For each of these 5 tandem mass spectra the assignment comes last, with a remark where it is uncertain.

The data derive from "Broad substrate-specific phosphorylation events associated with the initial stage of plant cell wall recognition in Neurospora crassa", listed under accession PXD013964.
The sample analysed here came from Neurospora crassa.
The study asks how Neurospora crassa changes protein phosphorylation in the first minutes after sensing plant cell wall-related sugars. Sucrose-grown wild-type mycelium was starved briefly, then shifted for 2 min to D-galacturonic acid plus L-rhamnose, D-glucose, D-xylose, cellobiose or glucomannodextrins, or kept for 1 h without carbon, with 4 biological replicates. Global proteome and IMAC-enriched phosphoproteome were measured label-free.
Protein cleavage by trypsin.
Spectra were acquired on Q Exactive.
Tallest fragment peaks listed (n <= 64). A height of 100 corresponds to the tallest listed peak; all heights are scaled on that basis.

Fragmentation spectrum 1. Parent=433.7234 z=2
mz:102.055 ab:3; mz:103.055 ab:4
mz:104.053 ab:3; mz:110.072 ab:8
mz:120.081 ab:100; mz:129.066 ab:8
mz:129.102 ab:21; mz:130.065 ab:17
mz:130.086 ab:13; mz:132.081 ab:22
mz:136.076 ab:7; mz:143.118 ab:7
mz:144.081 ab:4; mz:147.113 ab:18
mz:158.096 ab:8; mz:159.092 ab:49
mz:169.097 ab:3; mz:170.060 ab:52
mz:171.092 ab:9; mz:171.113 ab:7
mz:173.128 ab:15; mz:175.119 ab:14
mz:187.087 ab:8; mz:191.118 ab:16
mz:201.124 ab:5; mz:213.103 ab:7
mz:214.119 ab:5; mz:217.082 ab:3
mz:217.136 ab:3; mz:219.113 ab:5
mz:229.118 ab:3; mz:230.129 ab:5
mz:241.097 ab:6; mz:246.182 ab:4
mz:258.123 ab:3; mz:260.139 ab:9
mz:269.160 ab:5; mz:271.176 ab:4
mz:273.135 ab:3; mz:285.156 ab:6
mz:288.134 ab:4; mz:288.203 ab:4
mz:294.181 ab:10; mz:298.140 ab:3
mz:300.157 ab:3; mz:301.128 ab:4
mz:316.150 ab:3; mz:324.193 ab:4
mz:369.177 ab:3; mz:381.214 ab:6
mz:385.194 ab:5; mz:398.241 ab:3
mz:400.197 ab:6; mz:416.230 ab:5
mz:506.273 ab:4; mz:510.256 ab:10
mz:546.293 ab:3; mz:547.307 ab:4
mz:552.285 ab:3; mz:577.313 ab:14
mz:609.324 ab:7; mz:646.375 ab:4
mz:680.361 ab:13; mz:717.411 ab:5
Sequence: none found

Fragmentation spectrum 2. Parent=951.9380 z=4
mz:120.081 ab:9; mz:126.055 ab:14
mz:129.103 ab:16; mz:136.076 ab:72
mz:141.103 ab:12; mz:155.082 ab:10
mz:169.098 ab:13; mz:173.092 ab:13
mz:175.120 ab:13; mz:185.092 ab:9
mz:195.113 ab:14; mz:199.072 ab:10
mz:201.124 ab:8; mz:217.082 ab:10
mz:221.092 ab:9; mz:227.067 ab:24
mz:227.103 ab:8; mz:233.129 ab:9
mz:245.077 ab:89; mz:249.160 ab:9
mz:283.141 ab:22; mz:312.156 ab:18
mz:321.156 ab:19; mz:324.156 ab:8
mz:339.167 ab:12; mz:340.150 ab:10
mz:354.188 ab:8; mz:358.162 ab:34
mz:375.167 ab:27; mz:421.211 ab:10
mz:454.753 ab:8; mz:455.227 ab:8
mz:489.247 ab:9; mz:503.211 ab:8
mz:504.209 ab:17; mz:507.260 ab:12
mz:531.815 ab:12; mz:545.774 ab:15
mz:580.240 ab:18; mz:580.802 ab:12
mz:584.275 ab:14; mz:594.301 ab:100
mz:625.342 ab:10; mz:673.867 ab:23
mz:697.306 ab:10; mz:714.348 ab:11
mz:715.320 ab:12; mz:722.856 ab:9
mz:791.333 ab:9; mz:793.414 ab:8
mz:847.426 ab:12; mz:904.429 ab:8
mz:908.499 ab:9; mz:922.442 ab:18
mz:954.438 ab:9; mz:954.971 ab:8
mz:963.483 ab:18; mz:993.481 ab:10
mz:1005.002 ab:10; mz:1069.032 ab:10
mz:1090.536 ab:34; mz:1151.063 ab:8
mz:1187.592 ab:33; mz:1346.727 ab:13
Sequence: NS(+79.97)PTTMTPLPYNEPPPEYPGPSPAPPAEETSLSTR isolated at M+2 0.25; alternatively NSPTTMT(+79.97)PLPYNEPPPEYPGPSPAPPAEETSLSTR isolated at M+2 0.10; alternatively NSPTTMTPLPYNEPPPEY(+79.97)PGPSPAPPAEETSLSTR isolated at M+2 0.05; alternatively NSPTTMTPLPY(+79.97)NEPPPEYPGPSPAPPAEETSLSTR isolated at M+2 0.05
Localization is not certain.
Peak annotations (first sequence):
mz:120.081 ab:9 = ?; mz:126.055 ab:14 = ?
mz:129.103 ab:16 = ?; mz:136.076 ab:72 = imm. Y
mz:141.103 ab:12 = ?; mz:155.082 ab:10 = ?
mz:169.098 ab:13 = ?; mz:173.092 ab:13 = ?
mz:175.120 ab:13 = y1; mz:185.092 ab:9 = ?
mz:195.113 ab:14 = ?; mz:199.072 ab:10 = ?
mz:201.124 ab:8 = ?; mz:217.082 ab:10 = ?
mz:221.092 ab:9 = ?; mz:227.067 ab:24 = ?
mz:227.103 ab:8 = ?; mz:233.129 ab:9 = ?
mz:245.077 ab:89 = ?; mz:249.160 ab:9 = ?
mz:283.141 ab:22 = ?; mz:312.156 ab:18 = ?
mz:321.156 ab:19 = ?; mz:324.156 ab:8 = internal EPP
mz:339.167 ab:12 = internal PGPS; mz:340.150 ab:10 = ?
mz:354.188 ab:8 = ?; mz:358.162 ab:34 = ?
mz:375.167 ab:27 = internal PYN; mz:421.211 ab:10 = internal EPPP
mz:454.753 ab:8 = ?; mz:455.227 ab:8 = ?
mz:489.247 ab:9 = ?; mz:503.211 ab:8 = ?
mz:504.209 ab:17 = internal PYNE; mz:507.260 ab:12 = internal PGPSPA
mz:531.815 ab:12 = ?; mz:545.774 ab:15 = y10++
mz:580.240 ab:18 = ?; mz:580.802 ab:12 = ?
mz:584.275 ab:14 = internal PPPEY; mz:594.301 ab:100 = y11++
mz:625.342 ab:10 = ?; mz:673.867 ab:23 = ?
mz:697.306 ab:10 = ?; mz:714.348 ab:11 = internal PLPYNE
mz:715.320 ab:12 = b7-H3PO4; mz:722.856 ab:9 = ?
mz:791.333 ab:9 = ?; mz:793.414 ab:8 = y7
mz:847.426 ab:12 = y17++; mz:904.429 ab:8 = y8-H2O
mz:908.499 ab:9 = ?; mz:922.442 ab:18 = y8
mz:954.438 ab:9 = ?; mz:954.971 ab:8 = ?
mz:963.483 ab:18 = ?; mz:993.481 ab:10 = y9
mz:1005.002 ab:10 = ?; mz:1069.032 ab:10 = ?
mz:1090.536 ab:34 = y10; mz:1151.063 ab:8 = ?
mz:1187.592 ab:33 = y11; mz:1346.727 ab:13 = ?

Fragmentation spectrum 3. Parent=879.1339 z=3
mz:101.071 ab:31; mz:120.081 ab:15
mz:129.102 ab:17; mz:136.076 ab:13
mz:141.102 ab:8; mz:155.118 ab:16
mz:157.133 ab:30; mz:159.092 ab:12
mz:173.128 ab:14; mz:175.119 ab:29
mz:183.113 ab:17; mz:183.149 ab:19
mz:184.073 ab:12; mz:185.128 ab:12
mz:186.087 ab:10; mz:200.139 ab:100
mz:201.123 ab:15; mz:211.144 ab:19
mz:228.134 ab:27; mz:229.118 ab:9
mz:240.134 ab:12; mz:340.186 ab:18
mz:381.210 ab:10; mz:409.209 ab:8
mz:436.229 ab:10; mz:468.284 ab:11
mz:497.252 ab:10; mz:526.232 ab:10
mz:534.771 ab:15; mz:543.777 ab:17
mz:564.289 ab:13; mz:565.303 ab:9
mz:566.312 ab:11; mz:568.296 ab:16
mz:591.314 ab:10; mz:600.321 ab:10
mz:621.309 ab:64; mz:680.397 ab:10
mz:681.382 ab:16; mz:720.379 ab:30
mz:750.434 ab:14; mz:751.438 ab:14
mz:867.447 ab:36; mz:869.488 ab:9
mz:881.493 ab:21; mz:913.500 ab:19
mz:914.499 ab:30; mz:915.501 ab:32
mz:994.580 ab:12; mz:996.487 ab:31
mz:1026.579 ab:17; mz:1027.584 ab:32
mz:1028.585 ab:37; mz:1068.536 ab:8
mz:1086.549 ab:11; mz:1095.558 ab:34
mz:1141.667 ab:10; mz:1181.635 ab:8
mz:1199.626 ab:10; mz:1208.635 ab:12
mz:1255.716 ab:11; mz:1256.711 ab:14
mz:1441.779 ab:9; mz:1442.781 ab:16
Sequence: N(+0.98)IPLEKPFTGESLIVEFVGQNFR 0.55; alternatively NIPLEKPFTGESLIVEFVGQNFR isolated at M+1 0.35
The extra dalton could be deamidation or an isotope peak.
Source protein: HAD superfamily hydrolase (NCU03731, Q1K7X7)
Taxon: Neurospora crassa
Peak annotations (first sequence):
mz:101.071 ab:31 = imm. Q; mz:120.081 ab:15 = imm. F
mz:129.102 ab:17 = ?; mz:136.076 ab:13 = ?
mz:141.102 ab:8 = ?; mz:155.118 ab:16 = ?
mz:157.133 ab:30 = ?; mz:159.092 ab:12 = ?
mz:173.128 ab:14 = ?; mz:175.119 ab:29 = y1
mz:183.113 ab:17 = ?; mz:183.149 ab:19 = ?
mz:184.073 ab:12 = ?; mz:185.128 ab:12 = ?
mz:186.087 ab:10 = ?; mz:200.139 ab:100 = ?
mz:201.123 ab:15 = a2; mz:211.144 ab:19 = ?
mz:228.134 ab:27 = ?; mz:229.118 ab:9 = b2
mz:240.134 ab:12 = ?; mz:340.186 ab:18 = b6-NH3++
mz:381.210 ab:10 = ?; mz:409.209 ab:8 = ?
mz:436.229 ab:10 = y3; mz:468.284 ab:11 = internal PLEK
mz:497.252 ab:10 = ?; mz:526.232 ab:10 = ?
mz:534.771 ab:15 = ?; mz:543.777 ab:17 = ?
mz:564.289 ab:13 = y4; mz:565.303 ab:9 = ?
mz:566.312 ab:11 = ?; mz:568.296 ab:16 = b5
mz:591.314 ab:10 = ?; mz:600.321 ab:10 = ?
mz:621.309 ab:64 = y5; mz:680.397 ab:10 = ?
mz:681.382 ab:16 = ?; mz:720.379 ab:30 = y6
mz:750.434 ab:14 = ?; mz:751.438 ab:14 = ?
mz:867.447 ab:36 = y7; mz:869.488 ab:9 = ?
mz:881.493 ab:21 = ?; mz:913.500 ab:19 = ?
mz:914.499 ab:30 = ?; mz:915.501 ab:32 = ?
mz:994.580 ab:12 = ?; mz:996.487 ab:31 = y8
mz:1026.579 ab:17 = ?; mz:1027.584 ab:32 = ?
mz:1028.585 ab:37 = ?; mz:1068.536 ab:8 = ?
mz:1086.549 ab:11 = ?; mz:1095.558 ab:34 = y9
mz:1141.667 ab:10 = ?; mz:1181.635 ab:8 = ?
mz:1199.626 ab:10 = ?; mz:1208.635 ab:12 = y10
mz:1255.716 ab:11 = ?; mz:1256.711 ab:14 = ?
mz:1441.779 ab:9 = ?; mz:1442.781 ab:16 = ?

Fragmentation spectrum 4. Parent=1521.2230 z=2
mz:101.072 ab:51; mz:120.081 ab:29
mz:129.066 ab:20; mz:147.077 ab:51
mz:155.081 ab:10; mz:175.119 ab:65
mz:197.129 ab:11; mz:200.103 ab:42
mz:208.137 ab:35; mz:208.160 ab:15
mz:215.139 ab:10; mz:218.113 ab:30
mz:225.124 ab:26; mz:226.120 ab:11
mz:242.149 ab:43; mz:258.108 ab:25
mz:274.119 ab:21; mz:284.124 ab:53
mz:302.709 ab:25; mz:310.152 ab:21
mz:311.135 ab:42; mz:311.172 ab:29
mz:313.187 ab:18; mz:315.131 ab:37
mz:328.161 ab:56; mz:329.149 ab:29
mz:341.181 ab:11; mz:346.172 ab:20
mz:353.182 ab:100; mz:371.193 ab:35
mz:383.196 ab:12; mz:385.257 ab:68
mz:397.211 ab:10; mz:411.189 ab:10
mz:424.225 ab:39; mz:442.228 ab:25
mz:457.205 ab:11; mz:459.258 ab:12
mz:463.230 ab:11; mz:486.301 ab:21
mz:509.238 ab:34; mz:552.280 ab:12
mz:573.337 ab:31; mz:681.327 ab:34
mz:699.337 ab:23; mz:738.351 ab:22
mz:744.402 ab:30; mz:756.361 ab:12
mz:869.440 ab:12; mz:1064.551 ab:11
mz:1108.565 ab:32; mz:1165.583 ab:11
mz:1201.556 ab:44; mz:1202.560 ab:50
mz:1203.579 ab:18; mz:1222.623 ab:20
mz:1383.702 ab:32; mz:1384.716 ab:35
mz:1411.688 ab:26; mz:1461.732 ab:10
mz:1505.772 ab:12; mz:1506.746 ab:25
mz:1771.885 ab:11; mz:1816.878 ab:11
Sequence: EIQAQEGISGLPVNPWGGPPTS(+79.97)GNSTPLR isolated at M+2 0.60; alternatively EIQAQEGISGLPVNPWGGPPT(+79.97)SGNSTPLR isolated at M+2 0.30
Localization is not certain.
Source protein: RNA binding protein Jsn1 (NCU06199, Q7SBC4)
Taxon: Neurospora crassa
Peak annotations (first sequence):
mz:101.072 ab:51 = imm. Q; mz:120.081 ab:29 = ?
mz:129.066 ab:20 = ?; mz:147.077 ab:51 = ?
mz:155.081 ab:10 = ?; mz:175.119 ab:65 = y1
mz:197.129 ab:11 = ?; mz:200.103 ab:42 = ?
mz:208.137 ab:35 = ?; mz:208.160 ab:15 = ?
mz:215.139 ab:10 = a2; mz:218.113 ab:30 = ?
mz:225.124 ab:26 = b2-H2O; mz:226.120 ab:11 = ?
mz:242.149 ab:43 = ?; mz:258.108 ab:25 = ?
mz:274.119 ab:21 = ?; mz:284.124 ab:53 = ?
mz:302.709 ab:25 = ?; mz:310.152 ab:21 = ?
mz:311.135 ab:42 = internal AQE-H2O; mz:311.172 ab:29 = internal PVN
mz:313.187 ab:18 = internal IQA; mz:315.131 ab:37 = internal QEG
mz:328.161 ab:56 = internal QAQ; mz:329.149 ab:29 = internal AQE
mz:341.181 ab:11 = ?; mz:346.172 ab:20 = ?
mz:353.182 ab:100 = b3-H2O; mz:371.193 ab:35 = b3
mz:383.196 ab:12 = ?; mz:385.257 ab:68 = y3
mz:397.211 ab:10 = ?; mz:411.189 ab:10 = ?
mz:424.225 ab:39 = b4-H2O; mz:442.228 ab:25 = b4
mz:457.205 ab:11 = internal QAQE; mz:459.258 ab:12 = ?
mz:463.230 ab:11 = ?; mz:486.301 ab:21 = y4
mz:509.238 ab:34 = ?; mz:552.280 ab:12 = b5-H2O
mz:573.337 ab:31 = y5; mz:681.327 ab:34 = b6-H2O
mz:699.337 ab:23 = b6; mz:738.351 ab:22 = b7-H2O
mz:744.402 ab:30 = y7; mz:756.361 ab:12 = b7
mz:869.440 ab:12 = b8; mz:1064.551 ab:11 = ?
mz:1108.565 ab:32 = b11-H2O; mz:1165.583 ab:11 = ?
mz:1201.556 ab:44 = ?; mz:1202.560 ab:50 = ?
mz:1203.579 ab:18 = ?; mz:1222.623 ab:20 = y13-H3PO4
mz:1383.702 ab:32 = ?; mz:1384.716 ab:35 = ?
mz:1411.688 ab:26 = ?; mz:1461.732 ab:10 = ?
mz:1505.772 ab:12 = y15-H3PO4; mz:1506.746 ab:25 = ?
mz:1771.885 ab:11 = ?; mz:1816.878 ab:11 = b18-NH3

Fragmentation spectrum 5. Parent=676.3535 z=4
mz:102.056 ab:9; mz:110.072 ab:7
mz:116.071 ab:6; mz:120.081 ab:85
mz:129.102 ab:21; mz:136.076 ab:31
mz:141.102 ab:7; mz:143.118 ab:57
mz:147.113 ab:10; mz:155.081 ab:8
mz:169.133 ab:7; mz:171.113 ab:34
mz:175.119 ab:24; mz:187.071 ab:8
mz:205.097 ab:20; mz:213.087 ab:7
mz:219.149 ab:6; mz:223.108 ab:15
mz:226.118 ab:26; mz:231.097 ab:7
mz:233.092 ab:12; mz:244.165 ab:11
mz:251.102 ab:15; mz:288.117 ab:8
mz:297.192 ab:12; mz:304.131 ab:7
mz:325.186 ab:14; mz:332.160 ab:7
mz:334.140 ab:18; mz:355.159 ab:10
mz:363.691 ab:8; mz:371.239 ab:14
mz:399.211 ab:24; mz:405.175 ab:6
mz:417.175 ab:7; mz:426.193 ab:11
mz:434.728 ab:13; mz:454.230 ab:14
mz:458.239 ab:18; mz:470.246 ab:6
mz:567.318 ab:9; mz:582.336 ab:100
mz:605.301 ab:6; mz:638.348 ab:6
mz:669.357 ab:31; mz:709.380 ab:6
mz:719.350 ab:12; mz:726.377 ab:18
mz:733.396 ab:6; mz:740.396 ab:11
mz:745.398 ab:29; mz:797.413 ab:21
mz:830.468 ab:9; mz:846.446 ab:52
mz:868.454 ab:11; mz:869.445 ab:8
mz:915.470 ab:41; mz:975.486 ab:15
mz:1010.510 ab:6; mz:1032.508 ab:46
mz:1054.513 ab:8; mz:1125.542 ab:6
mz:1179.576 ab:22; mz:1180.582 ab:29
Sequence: DATKPAAAAAAAPGAVELAANEAPQEAPK isolated at M+1 0.99
Monoisotopic mass: 2700.3719 Da
Source protein: Uncharacterized protein (NCU04843, V5IKW1)
Taxon: Neurospora crassa
Peak annotations:
mz:102.056 ab:9 = imm. E; mz:110.072 ab:7 = ?
mz:116.071 ab:6 = ?; mz:120.081 ab:85 = ?
mz:129.102 ab:21 = y1-H2O; mz:136.076 ab:31 = ?
mz:141.102 ab:7 = ?; mz:143.118 ab:57 = ?
mz:147.113 ab:10 = y1; mz:155.081 ab:8 = ?
mz:169.133 ab:7 = ?; mz:171.113 ab:34 = ?
mz:175.119 ab:24 = ?; mz:187.071 ab:8 = b2
mz:205.097 ab:20 = ?; mz:213.087 ab:7 = ?
mz:219.149 ab:6 = ?; mz:223.108 ab:15 = ?
mz:226.118 ab:26 = internal APG; mz:231.097 ab:7 = ?
mz:233.092 ab:12 = ?; mz:244.165 ab:11 = y2
mz:251.102 ab:15 = ?; mz:288.117 ab:8 = b3
mz:297.192 ab:12 = y3-H2O; mz:304.131 ab:7 = ?
mz:325.186 ab:14 = internal PGAV; mz:332.160 ab:7 = ?
mz:334.140 ab:18 = ?; mz:355.159 ab:10 = internal PQE
mz:363.691 ab:8 = b8++; mz:371.239 ab:14 = ?
mz:399.211 ab:24 = b9++; mz:405.175 ab:6 = ?
mz:417.175 ab:7 = ?; mz:426.193 ab:11 = ?
mz:434.728 ab:13 = b10++; mz:454.230 ab:14 = internal PGAVE
mz:458.239 ab:18 = ?; mz:470.246 ab:6 = b11++
mz:567.318 ab:9 = ?; mz:582.336 ab:100 = ?
mz:605.301 ab:6 = ?; mz:638.348 ab:6 = ?
mz:669.357 ab:31 = y6; mz:709.380 ab:6 = ?
mz:719.350 ab:12 = ?; mz:726.377 ab:18 = b8
mz:733.396 ab:6 = ?; mz:740.396 ab:11 = y7
mz:745.398 ab:29 = ?; mz:797.413 ab:21 = b9
mz:830.468 ab:9 = ?; mz:846.446 ab:52 = y17++
mz:868.454 ab:11 = b10; mz:869.445 ab:8 = y8
mz:915.470 ab:41 = ?; mz:975.486 ab:15 = ?
mz:1010.510 ab:6 = b12; mz:1032.508 ab:46 = ?
mz:1054.513 ab:8 = y10; mz:1125.542 ab:6 = y11
mz:1179.576 ab:22 = ?; mz:1180.582 ab:29 = ?